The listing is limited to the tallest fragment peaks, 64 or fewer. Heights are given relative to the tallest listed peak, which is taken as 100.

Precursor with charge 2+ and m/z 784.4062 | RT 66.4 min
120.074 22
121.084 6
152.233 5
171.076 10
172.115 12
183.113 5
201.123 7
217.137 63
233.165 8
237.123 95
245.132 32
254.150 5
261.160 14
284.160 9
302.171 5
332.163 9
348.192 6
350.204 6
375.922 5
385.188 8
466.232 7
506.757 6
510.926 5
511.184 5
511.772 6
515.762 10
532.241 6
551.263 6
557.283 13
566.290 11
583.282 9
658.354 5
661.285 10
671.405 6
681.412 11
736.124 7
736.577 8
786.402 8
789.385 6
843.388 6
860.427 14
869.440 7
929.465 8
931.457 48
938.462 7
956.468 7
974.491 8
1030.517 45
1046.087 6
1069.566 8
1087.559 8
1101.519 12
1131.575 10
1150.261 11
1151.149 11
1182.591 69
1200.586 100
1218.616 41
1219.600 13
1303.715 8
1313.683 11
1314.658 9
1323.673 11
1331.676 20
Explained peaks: 237.123 y(2); 350.204 y(3); 1323.673 y(13); 245.132 b(2); 332.163 b(3); 532.241 b(5); 661.285 b(6); 789.385 b(7); 860.427 b(8); 931.457 b(9); 466.232 b(9) 2+; 1030.517 b(10); 515.762 b(10) 2+; 1131.575 b(11); 566.290 b(11) 2+; 1218.616 b(12); 1331.676 b(13); 1219.600 y(12)-NH3; 385.188 b(4)-H2O; 843.388 b(8)-NH3; 506.757 b(10)-H2O 2+; 557.283 b(11)-H2O 2+; 1200.586 b(12)-H2O; 1313.683 b(13)-H2O; 1314.658 b(13)-NH3; 217.137 a(2); 183.113 int. LS-H2O; 201.123 int. LS; 233.165 int. LF-CO; 261.160 int. LF; 284.160 int. TSL-H2O; 302.171 int. TSL; 348.192 int. SLF
Candidates:
1. MLSAEEKAAVTSLFA, probability 0.99
Modified residues: none
Elemental formula: C69H114N16O23S
Calculated monoisotopic mass: 1566.7963 Da
Share of listed intensity explained: 68%
Protein: Hemoglobin fetal subunit beta (P02081)
Residues: 1-15
Neutral mass: 1566.798 Da

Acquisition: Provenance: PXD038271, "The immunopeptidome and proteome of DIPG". Source species: Homo sapiens. Immunopeptidomics of patient-derived diffuse intrinsic pontine glioma (DIPG) cell lines to find HLA class I-presented peptide targets for immunotherapy. Four HLA-A*02:01-positive cell lines were lysed and HLA complexes captured sequentially, first with the anti-HLA-A2 antibody BB7.2, then with the pan class I antibody W6/32, giving one run per antibody per line. No protease digestion was performed before the peptides were measured.